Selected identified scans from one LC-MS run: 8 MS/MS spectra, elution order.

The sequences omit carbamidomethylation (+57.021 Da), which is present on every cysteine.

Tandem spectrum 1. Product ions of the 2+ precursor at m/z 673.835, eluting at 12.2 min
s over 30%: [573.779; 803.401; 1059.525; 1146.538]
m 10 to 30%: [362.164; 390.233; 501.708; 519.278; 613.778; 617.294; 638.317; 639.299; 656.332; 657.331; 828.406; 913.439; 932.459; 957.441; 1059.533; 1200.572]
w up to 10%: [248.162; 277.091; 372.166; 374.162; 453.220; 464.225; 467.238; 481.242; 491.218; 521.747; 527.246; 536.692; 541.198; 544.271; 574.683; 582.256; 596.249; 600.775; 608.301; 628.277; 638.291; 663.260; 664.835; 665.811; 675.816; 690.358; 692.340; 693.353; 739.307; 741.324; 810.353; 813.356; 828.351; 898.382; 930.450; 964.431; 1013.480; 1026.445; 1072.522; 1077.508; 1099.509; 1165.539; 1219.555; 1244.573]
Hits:
  LSSQQFHEAATK (confident, 99%)
Modifications: none
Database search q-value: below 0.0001
Order not fixed by the main ion series: none
Fragment assignments: 248.162 [y2]; 390.233 [y4]; 519.278 [y5]; 521.747 [y9-NH3^2]; 527.246 [b5-NH3]; 544.271 [b5]; 573.779 [y10^2]; 600.775 [b11^2]; 608.301 [y11-H2O^2]; 617.294 [y11^2]; 638.317 [y6-H2O]; 639.299 [y6-NH3]; 656.332 [y6]; 664.835 [precursor-H2O^2]; 803.401 [y7]; 828.406 [b7]; 913.439 [y8-H2O]; 957.441 [b8]; 1059.525 [y9]; 1099.509 [b10]; 1146.538 [y10]; 1200.572 [b11]

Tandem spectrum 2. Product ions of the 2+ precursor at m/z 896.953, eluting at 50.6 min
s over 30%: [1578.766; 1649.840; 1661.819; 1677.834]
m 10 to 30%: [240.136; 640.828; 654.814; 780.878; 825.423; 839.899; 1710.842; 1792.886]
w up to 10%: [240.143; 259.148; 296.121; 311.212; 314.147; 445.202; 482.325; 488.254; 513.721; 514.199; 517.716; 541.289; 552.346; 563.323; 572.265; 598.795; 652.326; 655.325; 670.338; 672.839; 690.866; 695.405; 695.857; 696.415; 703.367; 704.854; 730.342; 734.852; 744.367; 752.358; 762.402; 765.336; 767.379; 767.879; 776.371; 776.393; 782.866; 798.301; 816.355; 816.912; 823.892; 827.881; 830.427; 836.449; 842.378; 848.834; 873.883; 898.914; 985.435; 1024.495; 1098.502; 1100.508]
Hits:
  EKPDTVDGQQPLVNGVP (probable, 90%)
Modifications: none
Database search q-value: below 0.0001
Order not fixed by the main ion series: E1-V6, D7-G8, P11-G15
Fragment assignments: 240.136 [b2-H2O]; 652.326 [b6-H2O]; 670.338 [b6]; 695.405 [y7]; 780.878 [b15-H2O^2]; 842.378 [b8]; 1098.502 [b10]; 1578.766 [b15]; 1649.840 [a16]; 1677.834 [b16]; 1792.886 [precursor]

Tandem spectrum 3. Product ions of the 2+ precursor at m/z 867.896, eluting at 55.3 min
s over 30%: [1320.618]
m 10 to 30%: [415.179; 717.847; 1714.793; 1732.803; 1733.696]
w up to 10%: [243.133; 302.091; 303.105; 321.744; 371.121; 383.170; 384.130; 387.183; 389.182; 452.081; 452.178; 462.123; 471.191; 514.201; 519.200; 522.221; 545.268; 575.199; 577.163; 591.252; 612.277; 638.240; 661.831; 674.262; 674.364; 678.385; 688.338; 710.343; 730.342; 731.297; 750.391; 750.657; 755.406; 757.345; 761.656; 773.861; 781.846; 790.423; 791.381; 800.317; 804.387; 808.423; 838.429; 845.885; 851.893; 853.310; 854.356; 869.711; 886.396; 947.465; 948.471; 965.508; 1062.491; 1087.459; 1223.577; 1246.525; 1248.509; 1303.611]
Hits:
  GDELPCQQEEAFLAK (probable, 90%)
Modifications: only the fixed ones
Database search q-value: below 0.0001
Order not fixed by the main ion series: G1-E3, C6-Q7, Q8-E9, E10-K15
Fragment assignments: 302.091 [b3]; 387.183 [a4]; 415.179 [b4]; 612.277 [y10^2]; 678.385 [y6]; 800.317 [b7]; 1223.577 [y10]; 1303.611 [y11-NH3]; 1320.618 [y11]

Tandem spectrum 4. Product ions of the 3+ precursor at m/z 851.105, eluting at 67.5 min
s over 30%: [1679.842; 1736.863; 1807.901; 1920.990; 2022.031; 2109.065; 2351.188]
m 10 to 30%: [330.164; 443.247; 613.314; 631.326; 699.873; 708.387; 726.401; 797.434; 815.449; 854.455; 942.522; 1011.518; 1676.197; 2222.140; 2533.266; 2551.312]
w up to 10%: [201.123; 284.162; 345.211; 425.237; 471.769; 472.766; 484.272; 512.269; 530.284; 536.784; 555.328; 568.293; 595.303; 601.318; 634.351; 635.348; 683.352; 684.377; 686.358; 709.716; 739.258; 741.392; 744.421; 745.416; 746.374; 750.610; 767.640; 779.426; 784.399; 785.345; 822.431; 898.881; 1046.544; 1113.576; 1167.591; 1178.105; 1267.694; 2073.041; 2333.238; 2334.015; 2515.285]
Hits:
  SLELSTLAGPGEEPVEPDSLGKPTK (confident, 99%)
Modifications: none
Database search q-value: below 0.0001
Order not fixed by the main ion series: S1-L2, P10-E13, P14-E16, P17-K22, P23-K25
Fragment assignments: 201.123 [b2]; 330.164 [b3]; 345.211 [y3]; 425.237 [b4-H2O]; 443.247 [b4]; 471.769 [y9^2]; 512.269 [b5-H2O]; 530.284 [b5]; 613.314 [b6-H2O]; 631.326 [b6]; 634.351 [y12^2]; 726.401 [b7-H2O]; 741.392 [y22^3]; 744.421 [b7]; 784.399 [y23^3]; 797.434 [b8-H2O]; 815.449 [b8]; 854.455 [b9-H2O]; 942.522 [y9]; 1011.518 [y20^2]; 1167.591 [y23-NH3^2]; 1267.694 [y12]; 1679.842 [y16]; 1736.863 [y17]; 1807.901 [y18]; 1920.990 [y19]; 2109.065 [y21]; 2222.140 [y22]; 2351.188 [y23]; 2551.312 [precursor]

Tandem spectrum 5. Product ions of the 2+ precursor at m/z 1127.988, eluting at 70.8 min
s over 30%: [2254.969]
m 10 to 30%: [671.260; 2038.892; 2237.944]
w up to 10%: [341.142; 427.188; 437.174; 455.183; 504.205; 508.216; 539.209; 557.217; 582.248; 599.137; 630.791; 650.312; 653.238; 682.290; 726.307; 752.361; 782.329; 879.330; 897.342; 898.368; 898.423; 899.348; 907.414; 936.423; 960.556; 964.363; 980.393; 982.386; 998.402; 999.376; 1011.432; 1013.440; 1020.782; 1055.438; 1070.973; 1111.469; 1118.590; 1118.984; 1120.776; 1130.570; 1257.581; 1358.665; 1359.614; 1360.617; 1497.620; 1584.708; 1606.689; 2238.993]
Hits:
  DTPENNPETPFDFTPENYK (probable, 90%)
Modifications: none
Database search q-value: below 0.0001
Order not fixed by the main ion series: D1-T2, P3-N5, P7-E8, P10-F11, F13-T14, P15-K19
Fragment assignments: 341.142 [int(PEN)]; 455.183 [int(PENN)]; 504.205 [int(PENY)]; 539.209 [b5-H2O]; 557.217 [b5]; 650.312 [y5]; 671.260 [b6]; 879.330 [b8-H2O]; 897.342 [b8]; 898.423 [y7]; 980.393 [b9-H2O]; 998.402 [b9]; 1011.432 [y17-NH3^2]; 1013.440 [y8]; 1118.984 [precursor-H2O^2]; 1257.581 [y10]; 1584.708 [y13]; 2038.892 [y17]; 2254.969 [precursor]

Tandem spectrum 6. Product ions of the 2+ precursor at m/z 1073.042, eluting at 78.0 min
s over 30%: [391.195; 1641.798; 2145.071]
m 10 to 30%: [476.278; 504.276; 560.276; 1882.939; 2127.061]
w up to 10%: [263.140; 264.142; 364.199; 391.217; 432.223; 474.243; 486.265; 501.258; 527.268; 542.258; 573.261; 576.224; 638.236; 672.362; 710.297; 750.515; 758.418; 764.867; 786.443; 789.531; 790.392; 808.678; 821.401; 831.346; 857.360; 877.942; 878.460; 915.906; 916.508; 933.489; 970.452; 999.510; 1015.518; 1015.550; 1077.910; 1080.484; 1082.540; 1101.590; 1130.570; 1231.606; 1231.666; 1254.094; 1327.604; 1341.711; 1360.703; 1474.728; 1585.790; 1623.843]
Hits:
  YVQLPADEVDTQLLQDAAR (confident, 99%)
Modifications: none
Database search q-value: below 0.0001
Order not fixed by the main ion series: Y1-V2, P5-A6, D7-V9, T11-Q12, D16-R19
Fragment assignments: 263.140 [b2]; 391.195 [b3]; 432.223 [y4]; 486.265 [b4-H2O]; 504.276 [b4]; 542.258 [y5-H2O]; 560.276 [y5]; 672.362 [b6]; 786.443 [y7]; 821.401 [y15^2]; 877.942 [y16^2]; 1015.518 [b9]; 1015.550 [y9]; 1130.570 [y10]; 1585.790 [b14]; 1641.798 [y15]; 1882.939 [y17]; 2145.071 [precursor]

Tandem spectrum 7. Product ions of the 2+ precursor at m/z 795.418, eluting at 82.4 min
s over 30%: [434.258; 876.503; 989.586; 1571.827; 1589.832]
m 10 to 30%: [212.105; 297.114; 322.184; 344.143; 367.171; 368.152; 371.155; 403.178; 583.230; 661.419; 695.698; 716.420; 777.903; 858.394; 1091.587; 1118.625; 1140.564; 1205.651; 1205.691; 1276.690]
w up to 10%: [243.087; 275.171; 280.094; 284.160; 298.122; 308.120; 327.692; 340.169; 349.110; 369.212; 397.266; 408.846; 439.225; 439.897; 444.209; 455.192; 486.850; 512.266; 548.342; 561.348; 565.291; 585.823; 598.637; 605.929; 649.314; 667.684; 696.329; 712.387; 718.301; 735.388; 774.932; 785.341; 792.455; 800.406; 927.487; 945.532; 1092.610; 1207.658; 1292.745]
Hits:
  QGQASELDTLLSSLK (probable, 90%)
Modifications: none
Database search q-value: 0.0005
Order not fixed by the main ion series: Q1-Q3, D8-L11, S12-K15
Fragment assignments: 297.114 [b3-NH3]; 367.171 [b4-H2O]; 368.152 [b4-NH3]; 434.258 [y4]; 455.192 [b5-NH3]; 696.329 [b7-H2O]; 876.503 [y8]; 989.586 [y9]; 1118.625 [y10]; 1205.651 [y11]; 1276.690 [y12]; 1589.832 [precursor]

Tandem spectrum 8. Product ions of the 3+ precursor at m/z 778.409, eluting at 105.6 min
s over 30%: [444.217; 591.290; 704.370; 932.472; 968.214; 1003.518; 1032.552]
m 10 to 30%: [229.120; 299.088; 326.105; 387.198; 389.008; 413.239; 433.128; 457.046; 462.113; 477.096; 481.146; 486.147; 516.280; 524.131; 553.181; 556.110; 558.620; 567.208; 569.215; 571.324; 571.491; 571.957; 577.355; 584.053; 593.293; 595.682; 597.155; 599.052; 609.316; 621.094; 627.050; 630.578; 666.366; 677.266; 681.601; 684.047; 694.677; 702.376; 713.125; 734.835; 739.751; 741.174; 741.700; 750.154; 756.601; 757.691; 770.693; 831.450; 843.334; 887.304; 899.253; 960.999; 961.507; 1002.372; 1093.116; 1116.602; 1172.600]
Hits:
  NPLVFFLEAWLADLIFGPDR (probable, 90%)
Modifications: none
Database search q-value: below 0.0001
Order not fixed by the main ion series: N1-F5, F6-W10, D13-L14, P18-R20
Fragment assignments: 387.198 [y3]; 413.239 [int(LADL)]; 444.217 [y4]; 571.324 [b5]; 591.290 [y5]; 704.370 [y6]; 932.472 [y8]; 1003.518 [y9]; 1116.602 [y10]

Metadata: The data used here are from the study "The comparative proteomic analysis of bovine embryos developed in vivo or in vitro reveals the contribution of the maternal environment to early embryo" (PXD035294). The specimen is from Bos taurus. The study compares the proteome of bovine embryos developed in vivo (recovered from superovulated, inseminated donors) with embryos produced in vitro, to assess the maternal contribution to early development. Pools of 4 grade-1 embryos at five stages (4-6 cell, 8-12 cell, morula, compact morula, blastocyst) were analysed by label-free quantitative nanoLC-MS/MS, with 3-4 pools per origin and stage. The protein sample was treated with trypsin for digestion. The experiment used timsTOF as its mass spectrometer.